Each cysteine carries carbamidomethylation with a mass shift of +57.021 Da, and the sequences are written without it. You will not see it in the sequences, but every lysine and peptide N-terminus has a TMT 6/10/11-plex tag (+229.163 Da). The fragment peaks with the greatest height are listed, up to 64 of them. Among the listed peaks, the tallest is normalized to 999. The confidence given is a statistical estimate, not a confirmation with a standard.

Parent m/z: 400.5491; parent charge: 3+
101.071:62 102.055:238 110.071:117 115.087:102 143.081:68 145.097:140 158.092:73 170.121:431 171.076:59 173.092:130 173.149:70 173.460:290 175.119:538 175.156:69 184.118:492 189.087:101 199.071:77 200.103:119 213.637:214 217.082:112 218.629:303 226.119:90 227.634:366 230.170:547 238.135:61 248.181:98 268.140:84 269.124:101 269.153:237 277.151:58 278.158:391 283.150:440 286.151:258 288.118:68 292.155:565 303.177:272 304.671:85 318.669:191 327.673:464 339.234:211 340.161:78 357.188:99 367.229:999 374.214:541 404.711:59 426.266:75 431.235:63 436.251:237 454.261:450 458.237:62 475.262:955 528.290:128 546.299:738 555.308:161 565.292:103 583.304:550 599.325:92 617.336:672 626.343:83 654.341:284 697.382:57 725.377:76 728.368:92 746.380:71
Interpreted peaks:
175.119	y1 +R
303.177	y2 +Q
374.214	y3 +A
475.262	y4 +T
238.135	y4++
546.299	y5 +A
617.336	y6 +A
746.380	y7 +E
367.229	b1 +H
184.118	b1++
454.261	b2 +S
227.634	b2++
583.304	b3 +E
292.155	b3++
654.341	b4 +A
327.673	b4++
725.377	b5 +A
158.092	y1-NH3
286.151	y2-NH3
357.188	y3-NH3
458.237	y4-NH3
528.290	y5-H2O
599.325	y6-H2O
728.368	y7-H2O
436.251	b2-H2O
218.629	b2-H2O++
565.292	b3-H2O
283.150	b3-H2O++
318.669	b4-H2O++
404.711	b6-H2O++
339.234	a1
426.266	a2
555.308	a3
626.343	a4
697.382	a5
115.087	internal AA-CO
143.081	internal AA
145.097	internal AT-CO
173.092	internal AT
189.087	internal SE-CO
199.071	internal SE-H2O
200.103	internal AQ
217.082	internal SE
288.118	internal SEA
101.071	Imm-Q
102.055	Imm-E
110.071	Imm-H
230.170	cleaved tag
What it could be:
1. HSEAATAQR | almost certain, 99%
Modified residues: only the fixed ones; Matched intensity: 84%; Backbone bonds with an ion: 8 of 8; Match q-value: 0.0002; Protein's organism: Homo sapiens; Observed mass: 1198.625 Da; Order taken from the database: none

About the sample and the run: Species: Homo sapiens. Sample details: material: sperm from semen; clinical group: normal. The digestion used trypsin. Note that the data were acquired on Orbitrap Fusion with HCD fragmentation.